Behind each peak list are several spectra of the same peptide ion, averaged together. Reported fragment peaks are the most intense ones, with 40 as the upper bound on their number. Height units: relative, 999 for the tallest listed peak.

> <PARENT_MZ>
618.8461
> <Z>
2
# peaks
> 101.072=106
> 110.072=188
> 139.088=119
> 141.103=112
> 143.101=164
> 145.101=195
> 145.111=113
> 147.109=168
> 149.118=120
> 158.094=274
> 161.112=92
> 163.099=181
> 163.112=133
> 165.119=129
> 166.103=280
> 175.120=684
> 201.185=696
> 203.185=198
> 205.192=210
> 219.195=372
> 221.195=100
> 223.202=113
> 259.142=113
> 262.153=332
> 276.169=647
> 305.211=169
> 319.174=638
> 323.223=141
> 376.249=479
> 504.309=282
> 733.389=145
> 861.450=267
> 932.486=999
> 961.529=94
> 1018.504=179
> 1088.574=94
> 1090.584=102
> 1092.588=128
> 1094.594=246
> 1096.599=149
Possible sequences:
* [iTRAQ8plex]-AQLSQETR (prob. 99%)
From protein: Glycogen phosphorylase (glgP, P0AC86) | Order not shown by the fragments: L3-E6
Assigned peaks:
175.120  y1
276.169  y2
733.389  y6
861.450  y7
376.249  b1
504.309  b2
961.529  b6
158.094  y1-NH3
259.142  y2-NH3
101.072  Imm-Q
305.211  whole tag

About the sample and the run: Species sampled: Escherichia coli. Fragmentation type: HCD.